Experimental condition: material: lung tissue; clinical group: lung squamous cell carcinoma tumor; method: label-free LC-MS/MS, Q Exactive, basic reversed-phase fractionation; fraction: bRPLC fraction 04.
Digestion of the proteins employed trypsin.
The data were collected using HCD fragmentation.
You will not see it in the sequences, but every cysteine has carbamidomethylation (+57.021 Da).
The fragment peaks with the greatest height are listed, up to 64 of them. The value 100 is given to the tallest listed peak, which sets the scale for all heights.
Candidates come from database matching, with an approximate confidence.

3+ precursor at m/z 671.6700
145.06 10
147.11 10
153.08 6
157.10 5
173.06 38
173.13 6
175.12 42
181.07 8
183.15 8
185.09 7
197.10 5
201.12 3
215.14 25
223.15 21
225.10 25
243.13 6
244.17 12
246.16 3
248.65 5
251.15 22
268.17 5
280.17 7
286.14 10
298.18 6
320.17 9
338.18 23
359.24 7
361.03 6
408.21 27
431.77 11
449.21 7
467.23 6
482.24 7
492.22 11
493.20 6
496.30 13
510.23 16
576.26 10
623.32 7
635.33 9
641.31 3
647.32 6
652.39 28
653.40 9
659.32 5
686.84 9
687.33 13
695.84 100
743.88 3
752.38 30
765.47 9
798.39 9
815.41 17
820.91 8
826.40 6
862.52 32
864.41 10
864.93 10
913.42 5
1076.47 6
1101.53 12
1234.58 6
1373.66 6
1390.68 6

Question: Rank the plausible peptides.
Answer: (carb)-ELSHLPSLYDYSAYRR
Match probability: 90%
Close rivals: none

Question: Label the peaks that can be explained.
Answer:
- 175.12: y1
- 815.41: y6
- 408.21: y6²⁺
- 647.32: y10²⁺
- 1390.68: y11
- 695.84: y11²⁺
- 752.38: y12²⁺
- 820.91: y13²⁺
- 173.06: b1
- 286.14: b2
- 510.23: b4
- 623.32: b5
- 635.33: y5-NH3
- 798.39: y6-NH3
- 913.42: y7-NH3
- 1076.47: y8-NH3
- 1373.66: y11-NH3
- 686.84: y11-H2O²⁺
- 743.88: y12-NH3²⁺
- 492.22: b4-H2O
- 145.06: a1
- 482.24: a4
- 157.10: int. PS-CO
- 173.13: int. LS-CO
- 185.09: int. PS
- 197.10: int. SH-CO
- 201.12: int. LS
- 223.15: int. HL-CO
- 225.10: int. SH
- 251.15: int. HL
- 280.17: int. LPS-H2O
- 298.18: int. LPS
- 320.17: int. YR
- 338.18: int. LSH
- 576.26: int. PSLYD
- 687.33: y11-H2O²⁺ 13C

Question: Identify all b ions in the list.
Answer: b1, b2, b4 and b5.

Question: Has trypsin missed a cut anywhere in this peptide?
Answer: Number missed: 1, directly after R15.

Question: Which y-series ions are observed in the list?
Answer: y1, y6, y10, y11, y12 and y13.